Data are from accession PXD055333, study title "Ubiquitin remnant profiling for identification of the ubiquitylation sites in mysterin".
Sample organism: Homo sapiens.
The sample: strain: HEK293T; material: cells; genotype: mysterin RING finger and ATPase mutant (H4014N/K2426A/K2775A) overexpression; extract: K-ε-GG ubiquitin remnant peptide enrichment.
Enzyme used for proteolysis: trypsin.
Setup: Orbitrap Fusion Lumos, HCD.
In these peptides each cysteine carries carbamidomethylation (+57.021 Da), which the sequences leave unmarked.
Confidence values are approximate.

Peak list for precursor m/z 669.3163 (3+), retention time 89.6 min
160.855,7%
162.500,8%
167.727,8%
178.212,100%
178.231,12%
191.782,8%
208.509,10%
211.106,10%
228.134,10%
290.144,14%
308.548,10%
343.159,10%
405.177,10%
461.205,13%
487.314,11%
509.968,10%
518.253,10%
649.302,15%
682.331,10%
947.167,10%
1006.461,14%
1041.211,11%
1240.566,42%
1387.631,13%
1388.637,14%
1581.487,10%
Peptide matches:
- LNDYIFSFDK(gg)MLDDR 99%
Mods: a diglycine remnant of ubiquitin on K10 | Bonds covered: 9 of 14 | Species: Homo sapiens | Residues whose order the peaks leave open: L1-N2, Y4-I5, S7-F8, D9-K10, D14-R15
Ions assigned: 1240.566 y9; 649.302 y5; 1388.637 y10 isotope; 290.144 y2; 1006.461 y7; 1387.631 y10; 518.253 y4; 343.159 b3; 211.106 b2-NH3; 228.134 b2; 405.177 y3